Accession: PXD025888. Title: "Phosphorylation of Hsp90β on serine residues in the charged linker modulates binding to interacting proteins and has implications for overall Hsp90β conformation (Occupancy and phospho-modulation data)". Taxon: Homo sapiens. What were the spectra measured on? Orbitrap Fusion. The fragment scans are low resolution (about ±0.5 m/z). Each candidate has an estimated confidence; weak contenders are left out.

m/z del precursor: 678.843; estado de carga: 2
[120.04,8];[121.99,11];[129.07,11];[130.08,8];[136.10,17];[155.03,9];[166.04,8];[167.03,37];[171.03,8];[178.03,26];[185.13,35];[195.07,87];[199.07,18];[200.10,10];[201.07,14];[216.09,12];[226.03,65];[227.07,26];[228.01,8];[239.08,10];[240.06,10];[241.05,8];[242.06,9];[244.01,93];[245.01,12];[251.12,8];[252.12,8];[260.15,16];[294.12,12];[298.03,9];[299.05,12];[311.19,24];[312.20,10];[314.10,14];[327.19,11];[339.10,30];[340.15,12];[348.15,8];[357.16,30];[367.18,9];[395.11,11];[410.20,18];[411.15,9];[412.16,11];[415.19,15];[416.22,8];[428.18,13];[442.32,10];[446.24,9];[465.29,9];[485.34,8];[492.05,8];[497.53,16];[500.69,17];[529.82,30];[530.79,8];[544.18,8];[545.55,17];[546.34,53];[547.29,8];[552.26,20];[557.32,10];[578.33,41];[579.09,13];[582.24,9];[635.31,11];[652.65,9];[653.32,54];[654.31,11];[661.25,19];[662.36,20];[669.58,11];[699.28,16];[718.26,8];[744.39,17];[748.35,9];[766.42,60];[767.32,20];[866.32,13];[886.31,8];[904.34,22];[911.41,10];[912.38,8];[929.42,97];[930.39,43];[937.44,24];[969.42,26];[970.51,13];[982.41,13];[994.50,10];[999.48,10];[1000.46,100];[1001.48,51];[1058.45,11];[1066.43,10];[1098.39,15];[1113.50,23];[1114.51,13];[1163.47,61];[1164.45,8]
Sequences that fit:
  ENIAYLTHTER[+10.0083], 99%
Modifications: a heavy SILAC label on R11
Formula: C52[13C]6H91N13[15N]4O20
Calculated monoisotopic mass: 1355.6709 Da
Matched intensity: 47%
Cleavages seen: 9 of 10
Protein: Tuftelin-interacting protein 11 (TFIP11, Q9UBB9)
Position in protein: 729-739
Organism: Homo sapiens
Measured neutral mass: 1355.671 Da
Order taken from the database: E1-N2
Peaks accounted for:
| m/z | ion |
|---|---|
| 1000.46 | y8 |
| 929.42 | y7 |
| 244.01 | b2 |
| 226.03 | b2-H2O |
| 766.42 | y6 |
| 653.32 | y5 |
| 1001.48 | y8 13C |
| 930.39 | y7 13C |
| 167.03 | y1-H2O |
| 185.13 | y1 |
| 339.10 | b3-H2O |
| 357.16 | b3 |
| 1113.50 | y9 |
| 767.32 | y6 13C |
| 552.26 | y4 |
| 410.20 | b4-H2O |
| 136.10 | imm(Y) |
| 500.69 | y8++ |
| 415.19 | y3 |
| 314.10 | y2 |
| 1114.51 | y9 13C |
| 428.18 | b4 |
| 216.09 | a2 |
| 635.31 | y5-H2O |
| 654.31 | y5 13C |
| 327.19 | y5++ |
| 911.41 | y7-H2O |
| 557.32 | y9++ |
| 748.35 | y6-H2O |
| 465.29 | y7++ |